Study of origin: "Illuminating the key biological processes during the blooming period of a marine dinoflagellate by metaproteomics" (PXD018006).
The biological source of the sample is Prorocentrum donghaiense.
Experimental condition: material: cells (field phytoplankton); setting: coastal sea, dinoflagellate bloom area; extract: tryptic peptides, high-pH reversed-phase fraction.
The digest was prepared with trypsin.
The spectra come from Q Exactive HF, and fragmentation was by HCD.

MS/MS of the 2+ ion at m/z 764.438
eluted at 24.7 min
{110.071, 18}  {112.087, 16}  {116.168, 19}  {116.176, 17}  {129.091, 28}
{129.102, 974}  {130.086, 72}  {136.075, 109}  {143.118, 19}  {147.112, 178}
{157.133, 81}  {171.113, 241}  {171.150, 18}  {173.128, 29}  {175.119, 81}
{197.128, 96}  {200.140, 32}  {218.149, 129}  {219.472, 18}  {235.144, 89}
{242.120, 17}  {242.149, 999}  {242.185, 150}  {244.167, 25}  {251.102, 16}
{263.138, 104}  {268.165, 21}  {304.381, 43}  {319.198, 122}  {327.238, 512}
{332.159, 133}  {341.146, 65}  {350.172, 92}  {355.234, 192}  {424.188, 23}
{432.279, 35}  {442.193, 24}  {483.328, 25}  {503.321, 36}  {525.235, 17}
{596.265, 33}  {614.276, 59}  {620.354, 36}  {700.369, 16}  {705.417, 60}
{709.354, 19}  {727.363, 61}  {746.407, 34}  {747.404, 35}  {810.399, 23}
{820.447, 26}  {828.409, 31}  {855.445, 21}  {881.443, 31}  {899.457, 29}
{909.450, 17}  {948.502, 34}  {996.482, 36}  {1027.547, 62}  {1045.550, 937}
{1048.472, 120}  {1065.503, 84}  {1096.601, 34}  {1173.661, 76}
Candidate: LGAIKPGADTTALTAK 0.99
Modifications: none | Theoretical neutral mass: 1526.8668 Da | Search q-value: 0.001 | Protein: ABC1 atypical kinase-like domain-containing protein (PCOR1329_LOCUS18099, A0ABN9R6Q2) | Observed mass: 1526.861 Da
Labelled peaks: 147.112 (y1); 218.149 (y2); 319.198 (y3); 432.279 (y4); 503.321 (y5); 705.417 (y7); 820.447 (y8); 948.502 (y10); 1045.550 (y11); 1173.661 (y12); 171.113 (b2); 242.149 (b3); 355.234 (b4); 483.328 (b5); 1096.601 (b12); 129.102 (y1-H2O); 130.086 (y1-NH3); 200.140 (y2-H2O); 1027.547 (y11-H2O); 143.118 (a2); 327.238 (a4); 242.185 (internal-IK); 341.146 (internal-PGAD); 442.193 (internal-PGADT)